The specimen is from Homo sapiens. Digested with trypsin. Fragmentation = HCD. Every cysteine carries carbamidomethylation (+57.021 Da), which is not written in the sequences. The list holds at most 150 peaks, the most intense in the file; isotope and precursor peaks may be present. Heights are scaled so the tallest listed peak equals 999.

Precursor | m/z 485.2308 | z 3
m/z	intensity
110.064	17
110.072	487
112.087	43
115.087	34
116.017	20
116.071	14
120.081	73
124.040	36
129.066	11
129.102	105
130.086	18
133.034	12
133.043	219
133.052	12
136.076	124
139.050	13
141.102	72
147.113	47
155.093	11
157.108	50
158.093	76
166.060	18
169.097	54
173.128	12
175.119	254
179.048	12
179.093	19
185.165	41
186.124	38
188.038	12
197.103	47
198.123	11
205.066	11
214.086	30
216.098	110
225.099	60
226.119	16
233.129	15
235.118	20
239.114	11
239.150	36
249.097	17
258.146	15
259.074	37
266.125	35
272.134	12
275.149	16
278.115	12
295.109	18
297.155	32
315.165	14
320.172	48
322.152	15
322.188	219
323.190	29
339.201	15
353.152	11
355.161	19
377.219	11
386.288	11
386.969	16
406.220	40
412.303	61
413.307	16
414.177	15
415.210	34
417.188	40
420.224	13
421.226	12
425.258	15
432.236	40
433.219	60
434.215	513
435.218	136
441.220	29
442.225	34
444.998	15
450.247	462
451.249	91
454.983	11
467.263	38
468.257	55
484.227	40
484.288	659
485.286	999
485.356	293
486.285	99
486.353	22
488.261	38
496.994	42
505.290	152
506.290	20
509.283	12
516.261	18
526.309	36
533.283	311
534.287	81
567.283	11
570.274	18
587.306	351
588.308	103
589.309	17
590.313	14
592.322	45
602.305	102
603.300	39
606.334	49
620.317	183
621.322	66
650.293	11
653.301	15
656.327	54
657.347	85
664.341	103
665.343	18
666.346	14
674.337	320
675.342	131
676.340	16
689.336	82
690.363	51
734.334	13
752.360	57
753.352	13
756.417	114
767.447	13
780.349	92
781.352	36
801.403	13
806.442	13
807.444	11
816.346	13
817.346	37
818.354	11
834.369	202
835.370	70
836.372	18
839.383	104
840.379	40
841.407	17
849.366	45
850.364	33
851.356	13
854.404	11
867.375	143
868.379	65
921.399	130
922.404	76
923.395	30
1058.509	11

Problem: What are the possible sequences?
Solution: RYNVSCSHQFR [99%]

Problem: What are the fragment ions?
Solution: 110.072: imm H | 112.087: imm R-NH3 | 120.081: imm F | 133.043: imm C(cam) | 136.076: imm Y | 157.108: y1-H2O | 158.093: y1-NH3 | 175.119: y1 | 197.103: int. SH-CO | 225.099: int. SH | 266.125: int. HQ | 278.115: int. YN | 320.172: b2 | 322.188: y2 | 323.190: y2 isotope | 406.220: a3 | 417.188: b3-NH3 | 432.236: y3-H2O | 433.219: y3-NH3 | 434.215: b3 | 435.218: b3 isotope | 450.247: y3 | 451.249: y3 isotope | 505.290: a4 | 506.290: a4 isotope | 516.261: b4-NH3 | 533.283: b4 | 534.287: b4 isotope | 570.274: y4-NH3 | 587.306: y4 | 588.308: y4 isotope | 589.309: y4 2nd isotope | 592.322: a5 | 602.305: b5-H2O | 620.317: b5 | 621.322: b5 isotope | 656.327: y5-H2O | 674.337: y5 | 675.342: y5 isotope | 676.340: y5 2nd isotope | 780.349: b6 | 781.352: b6 isotope | 817.346: y6-NH3 | 818.354: y6-NH3 isotope | 834.369: y6 | 835.370: y6 isotope | 836.372: y6 2nd isotope | 839.383: a7 | 840.379: a7 isotope | 849.366: b7-H2O | 850.364: b7-H2O isotope | 867.375: b7 | 868.379: b7 isotope | 921.399: y7 | 922.404: y7 isotope